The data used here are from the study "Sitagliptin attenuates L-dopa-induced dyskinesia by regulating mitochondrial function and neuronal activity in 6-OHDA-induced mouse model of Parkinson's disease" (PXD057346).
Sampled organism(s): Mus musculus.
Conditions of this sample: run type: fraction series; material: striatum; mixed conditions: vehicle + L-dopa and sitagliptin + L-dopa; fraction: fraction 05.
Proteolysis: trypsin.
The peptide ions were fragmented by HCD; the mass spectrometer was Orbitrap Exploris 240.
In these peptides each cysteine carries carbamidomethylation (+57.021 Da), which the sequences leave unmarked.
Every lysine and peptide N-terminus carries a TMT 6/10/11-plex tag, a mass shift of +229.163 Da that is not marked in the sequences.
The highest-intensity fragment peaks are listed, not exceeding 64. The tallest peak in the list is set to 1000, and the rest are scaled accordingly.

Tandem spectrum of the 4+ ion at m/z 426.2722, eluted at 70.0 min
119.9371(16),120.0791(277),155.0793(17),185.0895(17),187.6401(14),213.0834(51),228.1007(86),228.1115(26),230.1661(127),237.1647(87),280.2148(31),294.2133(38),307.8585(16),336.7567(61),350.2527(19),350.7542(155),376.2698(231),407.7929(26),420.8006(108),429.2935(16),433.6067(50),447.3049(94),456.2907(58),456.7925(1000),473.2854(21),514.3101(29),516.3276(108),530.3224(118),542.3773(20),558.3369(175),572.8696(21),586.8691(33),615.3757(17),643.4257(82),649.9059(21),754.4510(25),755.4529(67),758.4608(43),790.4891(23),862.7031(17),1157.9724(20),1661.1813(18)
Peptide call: KLPDFLT(-18.01)AK - very likely, 90%
PTMs: dehydration on T7
Calculated mass: 1701.0798 Da
Precursor mass error: -11.8 ppm
Matched intensity: 66%
Protein's organism: Mus musculus
Annotation: 456.7925 b4²⁺; 120.0791 immonium F; 376.2698 y1; 350.7542 b2²⁺; 230.1661 intact tag; 530.3224 b5²⁺; 447.3049 y2; 643.4257 y4; 213.0834 PD internal; 294.2133 b1²⁺; 586.8691 b6²⁺; 790.4891 y5; 185.0895 PD-CO internal; 155.0793 T(-18.01)A internal; 429.2935 y2-H2O